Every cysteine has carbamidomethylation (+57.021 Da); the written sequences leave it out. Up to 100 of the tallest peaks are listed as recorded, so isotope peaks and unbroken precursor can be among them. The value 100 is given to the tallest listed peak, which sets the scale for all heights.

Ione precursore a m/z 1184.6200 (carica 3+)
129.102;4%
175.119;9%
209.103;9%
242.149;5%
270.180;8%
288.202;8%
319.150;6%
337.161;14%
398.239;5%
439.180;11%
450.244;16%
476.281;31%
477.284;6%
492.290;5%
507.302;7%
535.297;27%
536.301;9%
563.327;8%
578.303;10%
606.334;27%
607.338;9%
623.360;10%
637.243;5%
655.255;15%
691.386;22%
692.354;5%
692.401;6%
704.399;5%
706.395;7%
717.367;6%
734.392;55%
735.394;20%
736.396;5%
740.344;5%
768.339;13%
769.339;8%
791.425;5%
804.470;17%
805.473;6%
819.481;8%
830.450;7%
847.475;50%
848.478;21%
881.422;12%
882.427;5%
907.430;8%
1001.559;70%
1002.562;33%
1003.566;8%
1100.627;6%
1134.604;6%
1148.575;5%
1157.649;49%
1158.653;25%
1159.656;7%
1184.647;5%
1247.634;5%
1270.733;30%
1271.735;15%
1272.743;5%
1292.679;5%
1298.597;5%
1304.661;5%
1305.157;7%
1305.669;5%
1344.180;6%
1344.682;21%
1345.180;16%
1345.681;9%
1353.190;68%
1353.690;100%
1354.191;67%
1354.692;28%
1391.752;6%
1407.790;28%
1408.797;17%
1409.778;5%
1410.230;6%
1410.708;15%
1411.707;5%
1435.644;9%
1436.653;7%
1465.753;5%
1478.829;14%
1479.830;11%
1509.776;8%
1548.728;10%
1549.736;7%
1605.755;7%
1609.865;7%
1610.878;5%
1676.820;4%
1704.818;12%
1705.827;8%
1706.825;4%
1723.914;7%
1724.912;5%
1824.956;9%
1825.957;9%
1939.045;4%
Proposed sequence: (carb)-LIQHAQIPPEDSEIITNMAHLGVPIVTDSTLR
Match confidence: high
Modified residues: carbamylation on the N-terminus; Calculated mass: 3550.8454 Da; Precursor error: -2.0 ppm; Matched intensity: 79%; Backbone bonds with an ion: 21 of 31; Organism: Homo sapiens; Stretches of unproven order: L1-I2, P9-I15, P24-I25, T27-D28, S29-T30
Explained peaks: 129.102 -> a1 | 175.119 -> y1 | 209.103 -> int. HA | 242.149 -> int. IQ | 270.180 -> b2 | 288.202 -> y2 | 337.161 -> int. QHA | 398.239 -> b3 | 439.180 -> int. PPED | 450.244 -> int. IQHA | 476.281 -> y4 | 477.284 -> y4+i | 507.302 -> a4 | 535.297 -> b4 | 536.301 -> b4+i | 606.334 -> b5 | 607.338 -> b5+i | 655.255 -> int. PPEDSE | 692.354 -> y6 | 704.399 -> y13^2 | 706.395 -> a6 | 717.367 -> b6-NH3 | 734.392 -> b6 | 735.394 -> b6+i | 736.396 -> b6+2i | 791.425 -> y7 | 819.481 -> a7 | 830.450 -> b7-NH3 | 847.475 -> b7 | 848.478 -> b7+i | 1001.559 -> y9 | 1002.562 -> y9+i | 1003.566 -> y9+2i | 1100.627 -> y10 | 1157.649 -> y11 | 1158.653 -> y11+i | 1159.656 -> y11+2i | 1247.634 -> y23-NH3^2 | 1270.733 -> y12 | 1271.735 -> y12+i | 1272.743 -> y12+2i | 1304.661 -> y24^2 | 1305.157 -> y24^2+i | 1305.669 -> y24^2+2i | 1344.180 -> y25-H2O^2 | 1344.682 -> y25-NH3^2 | 1345.180 -> y25-NH3^2+i | 1345.681 -> y25-NH3^2+2i | 1353.190 -> y25^2 | 1353.690 -> y25^2+i | 1354.191 -> y25^2+2i | 1354.692 -> y25^2+3i | 1407.790 -> y13 | 1408.797 -> y13+i | 1478.829 -> y14 | 1479.830 -> y14+i | 1609.865 -> y15 | 1610.878 -> y15+i | 1723.914 -> y16 | 1724.912 -> y16+i | 1824.956 -> y17 | 1825.957 -> y17+i

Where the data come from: Derived from Homo sapiens. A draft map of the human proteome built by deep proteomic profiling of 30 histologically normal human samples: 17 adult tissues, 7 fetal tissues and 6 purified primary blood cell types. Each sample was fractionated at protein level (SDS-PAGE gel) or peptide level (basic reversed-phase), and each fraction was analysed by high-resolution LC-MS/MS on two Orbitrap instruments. Recorded for this sample: clinical group: histologically normal; time: fetal; material: testis; extract: basic reversed-phase peptide fractionation; method: basic reversed-phase fractionation, LTQ Orbitrap Elite; fraction: 14. Protease for the digest: trypsin. Fragmented by HCD.